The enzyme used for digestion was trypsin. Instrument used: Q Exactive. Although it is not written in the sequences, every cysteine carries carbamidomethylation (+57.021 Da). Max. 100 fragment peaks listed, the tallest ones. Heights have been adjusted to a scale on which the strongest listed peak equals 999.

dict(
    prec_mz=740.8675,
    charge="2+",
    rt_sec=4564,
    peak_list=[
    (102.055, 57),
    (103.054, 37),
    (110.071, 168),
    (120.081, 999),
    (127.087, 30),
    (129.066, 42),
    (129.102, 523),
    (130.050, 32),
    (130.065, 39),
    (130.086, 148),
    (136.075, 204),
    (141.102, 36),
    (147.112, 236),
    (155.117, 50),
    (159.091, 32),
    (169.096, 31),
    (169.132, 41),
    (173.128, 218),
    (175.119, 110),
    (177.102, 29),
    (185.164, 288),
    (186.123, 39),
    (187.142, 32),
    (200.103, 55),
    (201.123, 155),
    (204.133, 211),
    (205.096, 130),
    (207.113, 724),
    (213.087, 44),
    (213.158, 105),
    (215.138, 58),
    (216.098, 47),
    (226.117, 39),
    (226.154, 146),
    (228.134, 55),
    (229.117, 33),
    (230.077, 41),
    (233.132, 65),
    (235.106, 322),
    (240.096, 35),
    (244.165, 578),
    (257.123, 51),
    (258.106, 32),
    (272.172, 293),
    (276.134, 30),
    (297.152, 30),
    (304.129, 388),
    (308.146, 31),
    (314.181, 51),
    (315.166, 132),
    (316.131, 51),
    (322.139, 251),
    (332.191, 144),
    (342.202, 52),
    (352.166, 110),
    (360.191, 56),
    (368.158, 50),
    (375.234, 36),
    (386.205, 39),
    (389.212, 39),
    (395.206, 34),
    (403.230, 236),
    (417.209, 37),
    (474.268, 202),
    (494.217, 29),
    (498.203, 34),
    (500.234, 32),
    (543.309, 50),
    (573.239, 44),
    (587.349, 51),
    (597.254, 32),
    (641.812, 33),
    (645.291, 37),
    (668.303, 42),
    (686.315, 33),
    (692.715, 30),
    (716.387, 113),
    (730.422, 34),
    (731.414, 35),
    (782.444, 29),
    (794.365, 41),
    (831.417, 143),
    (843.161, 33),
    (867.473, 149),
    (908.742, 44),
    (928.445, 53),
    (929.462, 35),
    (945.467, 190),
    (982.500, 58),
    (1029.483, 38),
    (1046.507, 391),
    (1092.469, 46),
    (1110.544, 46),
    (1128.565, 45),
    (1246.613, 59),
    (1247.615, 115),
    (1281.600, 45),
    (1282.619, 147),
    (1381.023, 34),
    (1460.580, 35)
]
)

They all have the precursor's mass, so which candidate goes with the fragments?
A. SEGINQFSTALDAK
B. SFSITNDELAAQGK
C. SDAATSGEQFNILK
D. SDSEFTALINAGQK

It's B: SFSITNDELAAQGK.

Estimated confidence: very high, 99%
Assigned peaks: {"y1": 147.112, "y2": 204.133, "y3": 332.191, "y4": 403.230, "y5": 474.268, "y6": 587.349, "y7": 716.387, "y8": 831.417, "y9": 945.467, "y10": 1046.507, "y12": 1246.613, "b2": 235.106, "b3": 322.139, "y1-18": 129.102, "y1-17": 130.086, "y2-18": 186.123, "y3-18": 314.181, "y3-17": 315.166, "y4-17": 386.205, "y10-17": 1029.483, "b3-18": 304.129, "b4-18": 417.209, "a2": 207.113, "internal SI-28": 173.128, "internal IT-28": 187.142, "internal AQ": 200.103, "internal SI": 201.123, "internal IT": 215.138, "internal TN": 216.098, "internal ND": 230.077, "internal AQG": 257.123, "immonium E": 102.055, "immonium F": 120.081}